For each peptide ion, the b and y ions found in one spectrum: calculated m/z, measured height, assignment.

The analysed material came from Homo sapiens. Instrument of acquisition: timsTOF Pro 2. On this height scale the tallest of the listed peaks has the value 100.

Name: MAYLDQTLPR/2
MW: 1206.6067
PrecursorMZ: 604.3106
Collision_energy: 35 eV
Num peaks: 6
486.303 100 y4+
614.362 12 y5+
729.389 79 y6+
842.473 35 y7+
1005.536 24 y8+
1076.573 17 y9+

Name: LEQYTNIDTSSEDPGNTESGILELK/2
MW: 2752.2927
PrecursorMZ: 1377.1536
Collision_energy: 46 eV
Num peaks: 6
502.324 32 y4+
615.408 96 y5+
977.457 93 b8+
1078.505 43 b9+
1257.668 100 y12+
1588.770 51 y15+

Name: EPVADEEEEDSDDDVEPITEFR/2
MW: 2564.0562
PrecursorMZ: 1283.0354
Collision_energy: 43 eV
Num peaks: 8
322.187 83 y2+
552.278 55 y4+
641.278 100 b6+
762.414 82 y6+
891.457 100 y7+
899.363 76 b8+
1028.406 76 b9+
1674.614 36 b15+

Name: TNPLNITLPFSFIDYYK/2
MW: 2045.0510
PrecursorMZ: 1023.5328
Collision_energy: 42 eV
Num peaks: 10
426.235 41 b4+
540.278 50 b5+
588.266 21 y4+
653.362 66 b6+
701.350 100 y5+
754.409 42 b7+
867.493 39 b8+
1179.572 32 y9+
1292.656 39 y10+
1393.704 57 y11+

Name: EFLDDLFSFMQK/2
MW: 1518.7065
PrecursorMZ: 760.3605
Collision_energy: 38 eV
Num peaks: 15
275.171 53 y2+
277.118 49 b2+
406.212 100 y3+
505.229 48 b4+
553.280 54 y4+
620.256 8 b5+
640.312 69 y5+
733.340 30 b6+
787.381 8 y6+
900.465 10 y7+
1015.492 76 y8+
1114.509 28 b9+
1130.519 19 y9+
1243.603 49 y10+
1245.550 22 b10+

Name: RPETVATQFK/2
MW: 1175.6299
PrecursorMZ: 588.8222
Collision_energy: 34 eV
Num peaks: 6
523.287 67 y4+
594.325 58 y5+
654.357 27 b6+
755.405 56 b7+
883.463 100 b8+
1030.532 40 b9+

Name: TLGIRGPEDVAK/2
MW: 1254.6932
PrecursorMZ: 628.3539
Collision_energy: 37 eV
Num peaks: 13
272.160 85 b3+
317.218 87 y3+
432.245 57 y4+
541.346 37 b5+
598.367 55 b6+
658.341 82 y6+
715.362 64 y7+
824.462 62 b8+
871.463 11 y8+
939.489 100 b9+
1038.558 63 b10+
1041.569 22 y10+
1109.595 55 b11+

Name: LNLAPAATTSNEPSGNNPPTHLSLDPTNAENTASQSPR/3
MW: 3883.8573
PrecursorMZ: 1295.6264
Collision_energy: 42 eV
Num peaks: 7
228.134 100 b2+
412.255 47 b4+
580.345 69 b6+
1257.117 52 b25++
1513.229 44 b30++
1516.701 94 y29++
1652.787 37 b17+

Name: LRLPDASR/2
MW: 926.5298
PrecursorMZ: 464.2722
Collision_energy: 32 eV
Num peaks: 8
383.277 43 b3+
448.215 34 y4+
480.329 24 b4+
545.268 14 y5+
595.356 39 b5+
658.352 18 y6+
753.425 100 b7+
814.453 28 y7+

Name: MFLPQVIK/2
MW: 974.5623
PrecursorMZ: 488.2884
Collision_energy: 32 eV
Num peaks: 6
279.116 100 b2+
359.265 68 y3+
487.324 59 y4+
584.377 72 y5+
697.461 11 y6+
844.529 27 y7+

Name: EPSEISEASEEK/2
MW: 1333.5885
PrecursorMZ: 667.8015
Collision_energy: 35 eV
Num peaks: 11
276.155 100 y2+
314.135 42 b3+
443.177 49 b4+
492.230 45 y4+
556.261 68 b5+
563.267 54 y5+
692.310 51 y6+
779.342 8 y7+
892.426 44 y8+
1108.500 56 y10+
1205.553 51 y11+